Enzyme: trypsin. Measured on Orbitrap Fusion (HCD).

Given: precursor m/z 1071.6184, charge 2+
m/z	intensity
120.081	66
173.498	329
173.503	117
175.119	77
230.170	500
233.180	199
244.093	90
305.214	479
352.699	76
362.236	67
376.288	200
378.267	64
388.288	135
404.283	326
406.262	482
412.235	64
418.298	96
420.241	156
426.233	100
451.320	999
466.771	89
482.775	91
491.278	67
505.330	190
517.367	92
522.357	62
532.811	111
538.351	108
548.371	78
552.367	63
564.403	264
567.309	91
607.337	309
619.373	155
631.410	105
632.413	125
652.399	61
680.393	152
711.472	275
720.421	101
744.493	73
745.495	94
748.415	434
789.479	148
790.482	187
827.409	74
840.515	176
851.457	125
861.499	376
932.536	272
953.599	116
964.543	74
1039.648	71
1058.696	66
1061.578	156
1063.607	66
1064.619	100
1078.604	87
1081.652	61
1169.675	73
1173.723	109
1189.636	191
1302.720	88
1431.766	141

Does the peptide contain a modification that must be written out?
Yes. Present: a TMTpro tag on the N-terminus and a TMTpro tag on K13.

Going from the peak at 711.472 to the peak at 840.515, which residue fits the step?
Gap: 129.043 | Match: glutamate (E) | Residue mass: 129.043

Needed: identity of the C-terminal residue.
Lysine, written K.

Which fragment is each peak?
m/z 451.320: y1
m/z 564.403: y2
m/z 711.472: y3
m/z 840.515: y4
m/z 953.599: y5
m/z 1081.652: y6
m/z 406.262: b1
m/z 505.330: b2
m/z 619.373: b3
m/z 748.415: b4
m/z 861.499: b5
m/z 932.536: b6
m/z 1061.578: b7
m/z 1189.636: b8
m/z 1302.720: b9
m/z 1431.766: b10
m/z 378.267: a1
m/z 720.421: a4
m/z 244.093: int NE
m/z 120.081: Imm-F
m/z 305.214: tag ion

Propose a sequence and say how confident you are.
(tmtpro)-TVNELAEQLEFIK(tmtpro)
Estimated confidence: very high, 99%
Alternatives: none found

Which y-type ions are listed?
y1, y2, y3, y4, y5 and y6.

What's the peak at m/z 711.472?
m/z 711.472, ion y3, the last 3 residues (FIK), charge 1+.

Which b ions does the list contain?
b1, b2, b3, b4, b5, b6, b7, b8, b9 and b10.